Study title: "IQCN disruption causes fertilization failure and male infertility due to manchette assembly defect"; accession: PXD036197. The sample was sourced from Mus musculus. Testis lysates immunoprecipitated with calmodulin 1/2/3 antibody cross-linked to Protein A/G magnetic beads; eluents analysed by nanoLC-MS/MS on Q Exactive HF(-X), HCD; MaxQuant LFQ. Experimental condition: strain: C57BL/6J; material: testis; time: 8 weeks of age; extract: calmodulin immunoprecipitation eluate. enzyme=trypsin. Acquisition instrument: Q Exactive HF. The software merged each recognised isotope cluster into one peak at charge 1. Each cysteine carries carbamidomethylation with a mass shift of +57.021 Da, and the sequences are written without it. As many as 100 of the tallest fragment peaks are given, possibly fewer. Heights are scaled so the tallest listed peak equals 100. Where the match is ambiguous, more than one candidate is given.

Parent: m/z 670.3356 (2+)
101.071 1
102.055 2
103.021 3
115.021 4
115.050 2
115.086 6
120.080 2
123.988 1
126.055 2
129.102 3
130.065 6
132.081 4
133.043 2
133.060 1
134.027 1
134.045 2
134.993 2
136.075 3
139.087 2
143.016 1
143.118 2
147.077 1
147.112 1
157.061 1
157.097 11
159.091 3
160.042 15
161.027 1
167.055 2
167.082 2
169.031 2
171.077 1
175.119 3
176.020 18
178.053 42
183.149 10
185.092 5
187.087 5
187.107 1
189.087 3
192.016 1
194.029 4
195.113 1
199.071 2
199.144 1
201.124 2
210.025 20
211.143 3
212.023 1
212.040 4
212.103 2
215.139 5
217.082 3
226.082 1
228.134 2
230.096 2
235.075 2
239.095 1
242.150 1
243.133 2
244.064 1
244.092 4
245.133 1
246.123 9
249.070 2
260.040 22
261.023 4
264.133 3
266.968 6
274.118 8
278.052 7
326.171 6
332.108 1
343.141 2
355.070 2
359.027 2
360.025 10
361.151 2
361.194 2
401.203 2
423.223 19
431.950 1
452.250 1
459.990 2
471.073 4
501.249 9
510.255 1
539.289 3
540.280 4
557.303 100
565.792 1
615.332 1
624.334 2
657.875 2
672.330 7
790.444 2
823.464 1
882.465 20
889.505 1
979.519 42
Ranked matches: {"SWSPPIDPPTSR": "high"}
Mods: none; Calculated monoisotopic mass: 1338.6568 Da; Error: -0.1 ppm; Explained intensity: 41%; Bond coverage: 6 of 11; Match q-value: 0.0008; Protein: Acrosomal protein KIAA1210 (Kiaa1210, E9Q0C6); Taxon: Mus musculus; Specificity: one end was not made by the enzyme; Residues whose order the peaks leave open: S1-W2, P5-I6, P8-S11
Annotation:
* 175.119 = y1
* 557.303 = y5
* 672.330 = y6
* 882.465 = y8
* 979.519 = y9
* 274.118 = b2
* 361.151 = b3
* 539.289 = y5-18
* 540.280 = y5-17
* 343.141 = b3-18
* 246.123 = a2
* 326.171 = int(PID)
* 423.223 = int(PPID)
* 159.091 = imm(W)